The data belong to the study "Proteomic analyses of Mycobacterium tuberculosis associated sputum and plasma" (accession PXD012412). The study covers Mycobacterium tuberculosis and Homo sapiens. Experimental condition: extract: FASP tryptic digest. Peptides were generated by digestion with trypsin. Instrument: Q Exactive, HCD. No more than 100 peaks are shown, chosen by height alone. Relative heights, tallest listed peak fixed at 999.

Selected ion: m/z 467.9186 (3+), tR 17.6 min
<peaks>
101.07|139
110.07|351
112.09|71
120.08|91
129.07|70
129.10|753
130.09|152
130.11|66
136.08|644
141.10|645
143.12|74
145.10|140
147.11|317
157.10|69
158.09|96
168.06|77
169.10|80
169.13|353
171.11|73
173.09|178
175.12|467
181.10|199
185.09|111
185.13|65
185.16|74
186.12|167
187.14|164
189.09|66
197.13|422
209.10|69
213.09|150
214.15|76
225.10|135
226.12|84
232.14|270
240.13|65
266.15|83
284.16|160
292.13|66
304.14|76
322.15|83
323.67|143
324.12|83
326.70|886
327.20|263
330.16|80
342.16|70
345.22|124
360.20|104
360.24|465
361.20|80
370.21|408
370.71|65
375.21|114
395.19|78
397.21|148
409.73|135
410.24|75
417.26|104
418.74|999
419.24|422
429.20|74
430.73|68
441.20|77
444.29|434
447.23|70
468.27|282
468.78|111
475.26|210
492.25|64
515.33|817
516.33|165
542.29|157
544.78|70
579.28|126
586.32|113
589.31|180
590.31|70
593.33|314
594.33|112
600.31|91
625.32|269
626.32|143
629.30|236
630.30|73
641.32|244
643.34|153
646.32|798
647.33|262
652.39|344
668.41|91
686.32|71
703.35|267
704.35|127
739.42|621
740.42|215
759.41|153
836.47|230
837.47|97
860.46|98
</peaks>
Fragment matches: 175.12 (y1), 232.14 (y2), 360.24 (y3), 475.26 (y4), 589.31 (y5), 646.32 (y6), 323.67 (y6^2+), 759.41 (y7), 860.46 (y8), 430.73 (y8^2+), 544.78 (y10^2+), 186.12 (b1), 542.29 (b4), 643.34 (b5), 158.09 (y1-NH3), 629.30 (y6-NH3), 600.31 (y11-NH3^2+), 625.32 (b5-H2O), 330.16 (internal LDT), 101.07 (imm(Q)), 112.09 (imm(R-NH3)), 590.31 (y5 isotope), 626.32 (b5-H2O isotope), 630.30 (y6-NH3 isotope), 647.33 (y6 isotope)
Hits:
  [+57.0215]-KQLDTLGNDKGR	moderate
  K[+57.0215]QLDTLGNDKGR	very weak
Protein: Keratin, type II cytoskeletal 4 (KRT4, P19013); Position in protein: 197-208; Protein's organism: Homo sapiens; Precursor neutral mass: 1400.734 Da